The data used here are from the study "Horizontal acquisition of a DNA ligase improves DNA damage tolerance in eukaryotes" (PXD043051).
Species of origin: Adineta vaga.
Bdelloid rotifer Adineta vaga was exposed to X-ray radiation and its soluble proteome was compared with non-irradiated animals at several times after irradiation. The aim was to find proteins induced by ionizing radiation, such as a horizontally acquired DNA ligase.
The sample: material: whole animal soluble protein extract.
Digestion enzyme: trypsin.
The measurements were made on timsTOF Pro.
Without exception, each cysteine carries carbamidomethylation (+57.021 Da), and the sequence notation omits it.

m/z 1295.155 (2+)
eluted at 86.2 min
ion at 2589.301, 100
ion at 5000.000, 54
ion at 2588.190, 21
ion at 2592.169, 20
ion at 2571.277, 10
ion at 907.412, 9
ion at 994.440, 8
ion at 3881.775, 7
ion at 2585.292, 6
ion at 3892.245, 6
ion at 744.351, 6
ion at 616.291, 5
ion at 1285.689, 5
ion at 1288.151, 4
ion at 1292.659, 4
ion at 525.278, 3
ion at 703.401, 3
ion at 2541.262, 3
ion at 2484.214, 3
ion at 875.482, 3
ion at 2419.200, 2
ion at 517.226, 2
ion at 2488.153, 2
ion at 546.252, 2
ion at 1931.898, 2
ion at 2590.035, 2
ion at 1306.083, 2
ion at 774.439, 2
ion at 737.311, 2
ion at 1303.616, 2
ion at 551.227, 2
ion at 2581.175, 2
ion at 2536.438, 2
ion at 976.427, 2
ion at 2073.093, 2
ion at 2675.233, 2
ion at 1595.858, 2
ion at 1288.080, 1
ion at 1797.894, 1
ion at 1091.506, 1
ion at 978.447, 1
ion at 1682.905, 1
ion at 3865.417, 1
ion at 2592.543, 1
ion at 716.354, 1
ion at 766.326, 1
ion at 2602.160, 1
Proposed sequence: GIWCVQYSPVNPELATASADGLIK [0.90]
Elemental formula: C116H181N29O36S
Monoisotopic mass: 2588.2945 Da
Backbone bonds with an ion: 11 of 23
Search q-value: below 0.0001
Protein: U3 small nucleolar RNA-associated protein 13 C-terminal domain-containing protein (XAT740_LOCUS12015, A0A814F3N3)
Protein positions: 582-605
Measured neutral mass: 2588.295 Da
Ion assignments: {"517.226": "b4", "616.291": "b5", "703.401": "y7", "716.354": "a6", "744.351": "b6", "774.439": "y8", "875.482": "y9", "907.412": "b7", "976.427": "b8-H2O", "994.440": "b8", "1091.506": "b9", "1285.689": "y13", "1595.858": "y16", "1682.905": "y17", "1797.894": "b16-H2O", "2073.093": "y20", "2419.200": "y22", "2589.301": "precursor"}